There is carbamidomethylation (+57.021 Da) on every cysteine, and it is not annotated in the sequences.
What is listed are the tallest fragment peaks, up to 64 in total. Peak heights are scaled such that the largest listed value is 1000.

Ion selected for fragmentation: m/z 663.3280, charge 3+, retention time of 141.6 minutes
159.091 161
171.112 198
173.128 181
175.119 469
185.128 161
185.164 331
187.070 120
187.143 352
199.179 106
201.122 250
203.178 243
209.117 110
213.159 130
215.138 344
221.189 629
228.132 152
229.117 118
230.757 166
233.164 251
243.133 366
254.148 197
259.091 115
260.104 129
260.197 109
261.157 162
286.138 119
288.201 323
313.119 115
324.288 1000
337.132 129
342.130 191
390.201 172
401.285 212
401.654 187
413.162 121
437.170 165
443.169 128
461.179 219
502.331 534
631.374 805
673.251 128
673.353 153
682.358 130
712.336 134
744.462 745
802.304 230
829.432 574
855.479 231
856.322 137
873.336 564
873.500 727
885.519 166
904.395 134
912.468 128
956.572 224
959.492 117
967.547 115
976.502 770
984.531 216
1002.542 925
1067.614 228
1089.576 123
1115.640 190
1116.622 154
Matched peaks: 175.119 (y1 +R), 288.201 (y2 +L), 401.285 (y3 +L), 502.331 (y4 +T), 631.374 (y5 +E), 744.462 (y6 +I), 873.500 (y7 +E), 1002.542 (y8 +E), 1115.640 (y9 +L), 260.104 (b2 +VC), 461.179 (b4 +SN), 673.251 (b6 +PD), 802.304 (b7 +E), 873.336 (b8 +A), 855.479 (y7-H2O), 984.531 (y8-H2O), 443.169 (b4-H2O), 856.322 (b8-NH3), 185.128 (internal AL), 187.143 (internal TL-CO), 215.138 (internal TL), 243.133 (internal LE), 259.091 (internal EE), 342.130 (internal PDE), 413.162 (internal PDEA)
Sequences that fit:
  VCSNPDEALEEIETLLR [0.99]
Elemental formula: C83H138N22O32S; Bond coverage: 13 of 16; Source protein: Succinyl-CoA ligase beta subunit (sucC1, O67330); Location: 62-78; Organism: Aquifex aeolicus; Residues whose order the peaks leave open: V1-C2, S3-N4, P5-D6

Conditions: Taxon: Aquifex aeolicus. Experimental condition: strain: VF5; material: cells; medium: SME mineral medium with H2/CO2 and thiosulfate; time: late exponential phase; extract: soluble fraction. enzyme=trypsin. MS2 spectra: HCD, acquired on Q Exactive.